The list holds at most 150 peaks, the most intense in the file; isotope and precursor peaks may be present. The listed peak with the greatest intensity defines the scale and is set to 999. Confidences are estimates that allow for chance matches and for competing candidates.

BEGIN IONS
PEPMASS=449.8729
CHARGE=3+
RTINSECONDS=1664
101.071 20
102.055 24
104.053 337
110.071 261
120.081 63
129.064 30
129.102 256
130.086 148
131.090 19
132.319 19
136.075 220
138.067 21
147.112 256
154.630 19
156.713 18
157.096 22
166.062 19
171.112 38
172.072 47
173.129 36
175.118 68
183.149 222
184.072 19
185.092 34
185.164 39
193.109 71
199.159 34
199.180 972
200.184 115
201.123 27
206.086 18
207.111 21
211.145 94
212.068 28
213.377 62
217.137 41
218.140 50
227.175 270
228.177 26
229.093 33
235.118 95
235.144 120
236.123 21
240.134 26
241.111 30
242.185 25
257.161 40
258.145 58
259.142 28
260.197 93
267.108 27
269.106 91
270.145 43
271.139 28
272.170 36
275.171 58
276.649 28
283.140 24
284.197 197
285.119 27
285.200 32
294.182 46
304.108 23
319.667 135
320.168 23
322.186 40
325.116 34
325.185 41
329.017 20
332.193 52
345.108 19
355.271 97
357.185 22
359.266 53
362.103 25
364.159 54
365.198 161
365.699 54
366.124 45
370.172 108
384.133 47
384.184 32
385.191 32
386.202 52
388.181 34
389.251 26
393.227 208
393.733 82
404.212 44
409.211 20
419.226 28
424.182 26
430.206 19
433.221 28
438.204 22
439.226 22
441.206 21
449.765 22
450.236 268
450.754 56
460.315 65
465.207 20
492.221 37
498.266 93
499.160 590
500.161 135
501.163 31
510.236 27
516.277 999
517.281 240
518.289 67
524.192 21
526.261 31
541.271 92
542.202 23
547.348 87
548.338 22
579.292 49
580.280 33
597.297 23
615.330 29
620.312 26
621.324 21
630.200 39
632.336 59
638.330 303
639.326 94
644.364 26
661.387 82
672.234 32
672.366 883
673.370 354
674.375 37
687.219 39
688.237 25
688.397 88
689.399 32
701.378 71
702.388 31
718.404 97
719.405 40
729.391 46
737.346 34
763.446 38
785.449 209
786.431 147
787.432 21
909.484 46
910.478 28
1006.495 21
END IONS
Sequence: HMDDMGNSTVIK (confidence 0.99)
Modified residues: none
Formula: C54H90N16O20S2
Error: +0.7 ppm
Bonds covered: 10 of 11
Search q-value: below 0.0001
Observed mass: 1346.597 Da
Order not fixed by the main ion series: H1-M2
What each peak is: b(4) = 499.160 | immonium M = 104.053 | immonium H = 110.071 | y(1)-H2O = 129.102 | y(1) = 147.112 | y(1)-NH3 = 130.086 | b(4) iso1 = 500.161 | y(7) = 718.404 | y(2) = 260.197 | b(2) = 269.106 | y(5) = 547.348 | y(6) = 661.387 | y(7)-NH3 = 701.378 | y(4) = 460.315 | y(3) = 359.266 | b(3) = 384.133 | b(3)-H2O = 366.124 | y(7) iso1 = 719.405 | b(6) = 687.219 | b(5) = 630.200 | b(4) iso2 = 501.163 | y(7)-NH3 iso1 = 702.388 | a(2) = 241.111 | y(6)-NH3 = 644.364 | MDD internal = 362.103 | y(2)-H2O = 242.185 | y(1)-NH3 iso1 = 131.090

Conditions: Sample species: Maribacter sp. MAR_2009_72. Sample conditions: strain: MAR_2009_72 (DSM 29384); material: cells; medium: HaHa_100V with 0.3 g/L casamino acids; treatment: galactose; dose: 2 g/L; time: harvest at OD600 0.25. Cleaved with trypsin. MS instrument: Q Exactive HF | fragmentation: HCD.